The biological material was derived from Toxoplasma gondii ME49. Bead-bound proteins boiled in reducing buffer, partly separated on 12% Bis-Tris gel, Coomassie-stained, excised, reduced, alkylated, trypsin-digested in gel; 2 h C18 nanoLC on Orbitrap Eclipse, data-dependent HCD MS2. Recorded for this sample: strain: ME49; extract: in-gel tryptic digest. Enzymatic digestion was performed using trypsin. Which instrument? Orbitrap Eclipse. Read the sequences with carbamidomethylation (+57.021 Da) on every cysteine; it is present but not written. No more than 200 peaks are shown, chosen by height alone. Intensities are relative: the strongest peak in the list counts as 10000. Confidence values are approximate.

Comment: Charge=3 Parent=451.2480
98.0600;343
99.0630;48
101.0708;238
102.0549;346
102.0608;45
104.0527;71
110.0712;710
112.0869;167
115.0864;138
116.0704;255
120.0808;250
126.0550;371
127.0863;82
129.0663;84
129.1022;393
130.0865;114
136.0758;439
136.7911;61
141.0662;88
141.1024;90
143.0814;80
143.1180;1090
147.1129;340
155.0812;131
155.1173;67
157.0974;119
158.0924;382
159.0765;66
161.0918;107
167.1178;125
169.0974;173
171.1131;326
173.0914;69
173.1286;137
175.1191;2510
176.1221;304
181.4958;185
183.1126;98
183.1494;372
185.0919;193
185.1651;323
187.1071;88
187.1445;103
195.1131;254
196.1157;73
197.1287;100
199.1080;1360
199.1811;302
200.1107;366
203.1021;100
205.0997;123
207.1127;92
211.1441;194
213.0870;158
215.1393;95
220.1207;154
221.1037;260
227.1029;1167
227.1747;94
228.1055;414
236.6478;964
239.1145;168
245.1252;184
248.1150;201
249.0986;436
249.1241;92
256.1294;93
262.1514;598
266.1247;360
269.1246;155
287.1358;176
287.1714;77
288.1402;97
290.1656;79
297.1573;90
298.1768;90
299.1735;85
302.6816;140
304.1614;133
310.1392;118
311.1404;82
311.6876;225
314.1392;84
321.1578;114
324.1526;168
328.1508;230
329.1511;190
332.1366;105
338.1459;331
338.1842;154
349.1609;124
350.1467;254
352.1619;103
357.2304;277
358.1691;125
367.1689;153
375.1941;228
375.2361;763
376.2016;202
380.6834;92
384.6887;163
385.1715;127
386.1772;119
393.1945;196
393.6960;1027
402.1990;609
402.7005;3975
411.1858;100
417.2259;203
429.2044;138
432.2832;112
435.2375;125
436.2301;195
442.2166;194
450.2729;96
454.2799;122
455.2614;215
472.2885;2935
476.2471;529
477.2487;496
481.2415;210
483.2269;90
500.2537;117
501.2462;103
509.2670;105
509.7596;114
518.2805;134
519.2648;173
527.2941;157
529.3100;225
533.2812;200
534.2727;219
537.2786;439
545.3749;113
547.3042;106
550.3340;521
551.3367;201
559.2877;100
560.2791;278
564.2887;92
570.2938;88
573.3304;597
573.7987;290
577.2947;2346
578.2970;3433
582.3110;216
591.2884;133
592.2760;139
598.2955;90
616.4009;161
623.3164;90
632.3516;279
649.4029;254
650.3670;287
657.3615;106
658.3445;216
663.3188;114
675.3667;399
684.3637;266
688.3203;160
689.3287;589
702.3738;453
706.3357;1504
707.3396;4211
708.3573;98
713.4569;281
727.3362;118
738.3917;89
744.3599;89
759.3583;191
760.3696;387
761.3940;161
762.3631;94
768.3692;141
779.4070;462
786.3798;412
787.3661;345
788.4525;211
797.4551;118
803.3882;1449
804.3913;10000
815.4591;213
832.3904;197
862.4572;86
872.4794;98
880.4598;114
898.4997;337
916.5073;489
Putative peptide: AVQHTLETPLSR
How sure: 99%
Chemical formula: C58H98N18O19
Precursor error: -2.5 ppm
Matched intensity: 24%
Cleavages seen: 10 of 11
Peak labels: y(4)+ = 472.2885 | y(1)+ = 175.1191 | a(2)+ = 143.1180 | y(4)++ = 236.6478 | y(3)+ = 375.2361 | Imm-H = 110.0712 | y(2)+ = 262.1514 | y(5)+ = 573.3304 | y(8)+ = 916.5073 | b(7)+ = 779.4070 | y(6)+ = 702.3738 | b(5)+ = 537.2786 | y(1)-NH3+ = 158.0924 | Imm-E = 102.0549 | y(8)-H2O+ = 898.4997 | b(2)+ = 171.1131 | y(1)+ isotope = 176.1221 | b(6)+ = 650.3670 | b(6)-H2O+ = 632.3516 | y(6)-H2O+ = 684.3637 | Imm-Q = 101.0708 | int. ETP = 328.1508 | y(10)-H2O++ = 582.3110 | y(4)-NH3+ = 455.2614 | y(7)+ = 815.4591 | int. HTLE = 481.2415 | b(4)+ = 436.2301 | y(2)-NH3+ = 245.1252 | b(5)-H2O+ = 519.2648 | Imm-R-NH3 = 112.0869 | b(7)-H2O+ = 761.3940 | y(9)++ = 527.2941 | y(9)-H2O++ = 518.2805 | y(4)-H2O+ = 454.2799 | int. ETP-H2O = 310.1392 | y(7)-H2O+ = 797.4551 | b(8)+ = 880.4598 | int. PLS = 298.1768 | b(3)+ = 299.1735 | y(5)++ = 287.1714